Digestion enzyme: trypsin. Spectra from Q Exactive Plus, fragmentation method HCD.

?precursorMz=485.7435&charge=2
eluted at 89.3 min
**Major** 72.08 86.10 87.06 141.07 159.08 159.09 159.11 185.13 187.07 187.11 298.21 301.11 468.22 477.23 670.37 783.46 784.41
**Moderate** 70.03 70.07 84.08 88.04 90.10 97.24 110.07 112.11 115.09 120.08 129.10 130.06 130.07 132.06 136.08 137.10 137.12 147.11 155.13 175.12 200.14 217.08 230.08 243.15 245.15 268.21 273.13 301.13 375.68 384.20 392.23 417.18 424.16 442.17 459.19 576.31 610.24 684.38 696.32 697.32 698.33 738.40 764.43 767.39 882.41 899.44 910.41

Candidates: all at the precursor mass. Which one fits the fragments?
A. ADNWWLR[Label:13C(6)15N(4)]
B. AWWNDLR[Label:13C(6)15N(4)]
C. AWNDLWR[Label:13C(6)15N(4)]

A

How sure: 98%
Annotated peaks:
* 86.10 = imm L/I
* 87.06 = imm N
* 88.04 = imm D
* 159.08 = a2
* 159.09 = imm W
* 185.13 = y1
* 187.07 = b2
* 230.08 = internal DN
* 273.13 = internal NW-28
* 298.21 = y2
* 301.11 = b3
* 301.13 = internal NW
* 384.20 = y5-17^2
* 477.23 = prec-17^2
* 670.37 = y4
* 767.39 = y5-17
* 784.41 = y5
* 882.41 = y6-17
* 899.44 = y6